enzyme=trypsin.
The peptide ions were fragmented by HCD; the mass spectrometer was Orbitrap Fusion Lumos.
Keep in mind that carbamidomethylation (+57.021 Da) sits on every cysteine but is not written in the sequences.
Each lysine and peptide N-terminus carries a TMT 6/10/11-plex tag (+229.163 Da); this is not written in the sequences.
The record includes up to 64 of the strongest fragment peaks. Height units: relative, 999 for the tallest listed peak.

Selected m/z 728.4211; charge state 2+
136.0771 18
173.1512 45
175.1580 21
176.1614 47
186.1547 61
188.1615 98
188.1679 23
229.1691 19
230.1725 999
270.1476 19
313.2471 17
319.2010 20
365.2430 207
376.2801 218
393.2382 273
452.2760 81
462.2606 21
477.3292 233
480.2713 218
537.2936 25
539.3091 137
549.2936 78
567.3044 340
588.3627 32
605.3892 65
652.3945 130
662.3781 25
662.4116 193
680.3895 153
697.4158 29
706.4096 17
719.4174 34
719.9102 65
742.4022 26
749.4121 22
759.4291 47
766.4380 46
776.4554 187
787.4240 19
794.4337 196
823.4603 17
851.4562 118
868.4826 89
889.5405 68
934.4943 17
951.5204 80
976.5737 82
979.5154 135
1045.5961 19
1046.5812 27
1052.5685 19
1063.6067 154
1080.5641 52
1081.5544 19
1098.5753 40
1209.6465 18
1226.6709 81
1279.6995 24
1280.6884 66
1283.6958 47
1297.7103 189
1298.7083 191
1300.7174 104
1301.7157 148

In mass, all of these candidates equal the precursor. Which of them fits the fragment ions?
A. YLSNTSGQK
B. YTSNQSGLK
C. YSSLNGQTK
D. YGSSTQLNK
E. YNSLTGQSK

Best fit: C
Number of matched b and y ions: 4 for A, 4 for B, 16 for C, 5 for D and 4 for E.

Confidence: very high, 99%
Fragment assignments: 136.08 is imm. Y | 230.17 is cleaved tag | 365.24 is a1 | 376.28 is y1 | 393.24 is b1 | 452.28 is a2 | 462.26 is b2-H2O | 477.33 is y2 | 480.27 is b2 | 539.31 is a3 | 549.29 is b3-H2O | 567.30 is b3 | 588.36 is y3-NH3 | 605.39 is y3 | 652.39 is a4 | 662.38 is b4-H2O | 662.41 is y4 | 680.39 is b4 | 719.42 is p-H2O^2 | 719.91 is p-NH3^2 | 759.43 is y5-NH3 | 766.44 is a5 | 776.46 is y5 | 794.43 is b5 | 823.46 is a6 | 851.46 is b6 | 889.54 is y6 | 951.52 is a7 | 976.57 is y7 | 979.52 is b7 | 1045.60 is y8-H2O | 1046.58 is y8-NH3 | 1052.57 is a8 | 1063.61 is y8 | 1080.56 is b8